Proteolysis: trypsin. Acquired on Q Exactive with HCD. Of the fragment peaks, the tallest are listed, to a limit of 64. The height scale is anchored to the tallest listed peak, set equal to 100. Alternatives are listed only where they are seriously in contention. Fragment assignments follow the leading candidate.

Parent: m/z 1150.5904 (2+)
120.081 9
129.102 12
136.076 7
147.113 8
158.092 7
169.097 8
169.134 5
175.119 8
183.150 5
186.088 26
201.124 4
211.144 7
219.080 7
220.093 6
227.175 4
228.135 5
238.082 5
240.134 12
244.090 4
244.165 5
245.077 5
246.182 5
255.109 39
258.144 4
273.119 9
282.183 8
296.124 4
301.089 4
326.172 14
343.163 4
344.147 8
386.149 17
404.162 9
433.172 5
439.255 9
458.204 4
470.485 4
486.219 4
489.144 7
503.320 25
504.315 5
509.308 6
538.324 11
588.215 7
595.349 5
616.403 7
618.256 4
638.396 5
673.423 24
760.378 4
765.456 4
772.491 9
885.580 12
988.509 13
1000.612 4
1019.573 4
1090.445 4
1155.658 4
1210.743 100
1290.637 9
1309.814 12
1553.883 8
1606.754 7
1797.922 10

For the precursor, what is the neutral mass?
Take the m/z, subtract 1.00728, multiply what remains by 2, and you get 2299.166 Da.

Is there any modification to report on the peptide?
None to report.

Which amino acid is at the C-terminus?
K = lysine.

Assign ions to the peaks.
147.113 is y1 +K; 246.182 is y2 +V; 503.320 is y5 +GSI; 616.403 is y6 +I; 673.423 is y7 +G; 772.491 is y8 +V; 885.580 is y9 +I; 1000.612 is y10 +D; 1210.743 is y12 +PL; 1309.814 is y13 +V; 1553.883 is y15 +DE; 186.088 is b2 +NA; 273.119 is b3 +S; 404.162 is b4 +M; 618.256 is b6 +VD; 1090.445 is b10; 129.102 is y1-H2O; 255.109 is b3-H2O; 386.149 is b4-H2O; 158.092 is a2; 183.150 is int(PL-CO); 201.124 is int(SI); 211.144 is int(PL); 219.080 is int(SM); 228.135 is int(GIG); 240.134 is int(IGS-H2O); 245.077 is int(DE); 258.144 is int(IGS); 326.172 is int(EVP); 344.147 is int(VDE); 439.255 is int(EVPL); 489.144 is int(DEDE); 538.324 is int(PLDIV); 595.349 is int(PLDIVG)

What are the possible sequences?
1. NASMVDEDEVPLDIVGIGSIVK, 99%

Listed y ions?
y1, y2, y5, y6, y7, y8, y9, y10, y12, y13 and y15.